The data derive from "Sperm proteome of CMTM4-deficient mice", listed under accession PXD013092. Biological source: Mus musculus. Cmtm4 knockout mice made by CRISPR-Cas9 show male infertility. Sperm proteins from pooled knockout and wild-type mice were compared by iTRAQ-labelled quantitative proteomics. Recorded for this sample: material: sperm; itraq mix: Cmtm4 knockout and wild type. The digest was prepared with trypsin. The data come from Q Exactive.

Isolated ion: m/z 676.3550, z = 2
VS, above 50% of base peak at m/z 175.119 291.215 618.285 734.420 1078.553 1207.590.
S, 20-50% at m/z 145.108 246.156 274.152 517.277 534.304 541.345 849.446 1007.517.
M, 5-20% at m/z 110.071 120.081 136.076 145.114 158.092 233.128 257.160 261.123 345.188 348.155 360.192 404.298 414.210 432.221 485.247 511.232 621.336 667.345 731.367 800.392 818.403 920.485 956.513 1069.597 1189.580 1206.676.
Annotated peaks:
ion	m/z
Imm-Y	136.076
tag ion	145.108
y1-NH3	158.092
y1	175.119
internal PY-CO	233.128
a1	246.156
y2-NH3	257.160
internal PY	261.123
b1	274.152
b2	345.188
internal SPY	348.155
internal PYV	360.192
b3-H2O	414.210
b3	432.221
b4-H2O	485.247
y4-NH3	517.277
y4	534.304
b5	618.285
y5	621.336
precursor-H2O++	667.345
b6	731.367
y6	734.420
b7-H2O	800.392
b7	818.403
y7	849.446
y8	920.485
y9	1007.517
y10	1078.553
Matches:
1. [iTRAQ4plex]-EASADLSPYVR (99%)
Modifications: an iTRAQ 4-plex tag on the N-terminus; Calculated monoisotopic mass: 1350.6901 Da; Bonds covered: 8 of 10; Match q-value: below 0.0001; Organism: Mus musculus; Observed mass: 1350.695 Da; Residues the ladder does not order: P8-V10